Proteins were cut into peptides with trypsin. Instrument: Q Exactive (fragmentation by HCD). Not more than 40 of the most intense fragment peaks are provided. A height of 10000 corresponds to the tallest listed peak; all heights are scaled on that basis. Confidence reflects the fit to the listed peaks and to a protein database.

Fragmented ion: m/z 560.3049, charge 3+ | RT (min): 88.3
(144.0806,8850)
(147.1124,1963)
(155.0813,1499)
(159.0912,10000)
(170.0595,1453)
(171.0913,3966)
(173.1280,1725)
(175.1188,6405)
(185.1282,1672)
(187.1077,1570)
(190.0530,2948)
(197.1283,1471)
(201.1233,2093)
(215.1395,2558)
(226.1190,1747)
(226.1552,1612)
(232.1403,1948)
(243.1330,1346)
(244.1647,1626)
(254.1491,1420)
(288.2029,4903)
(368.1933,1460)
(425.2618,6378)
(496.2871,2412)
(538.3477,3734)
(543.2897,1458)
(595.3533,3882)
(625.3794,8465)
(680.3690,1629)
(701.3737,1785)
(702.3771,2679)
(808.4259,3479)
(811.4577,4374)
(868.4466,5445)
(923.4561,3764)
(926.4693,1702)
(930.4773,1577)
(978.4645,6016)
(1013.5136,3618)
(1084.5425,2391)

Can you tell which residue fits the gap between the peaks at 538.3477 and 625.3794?
gap=87.0317; residue=serine (S); residue mass=87.0320

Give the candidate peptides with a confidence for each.
KPGVNVASDWSIHLR (prob. 0.99)

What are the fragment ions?
175.1188 -> y1, 288.2029 -> y2, 425.2618 -> y3, 538.3477 -> y4, 625.3794 -> y5, 811.4577 -> y6, 1013.5136 -> y8, 1084.5425 -> y9, 226.1552 -> b2, 496.2871 -> b5, 595.3533 -> b6, 868.4466 -> b9, 155.0813 -> int PG, 173.1280 -> int SI-CO, 201.1233 -> int SI, 254.1491 -> int PGV, 368.1933 -> int PGVN, 159.0912 -> W immonium

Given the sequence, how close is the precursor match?
Theory gives m/z 560.3056; the error is then -1.3 ppm.

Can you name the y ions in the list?
y1, y2, y3, y4, y5, y6, y8 and y9.

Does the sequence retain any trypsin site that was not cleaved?
Count: 0.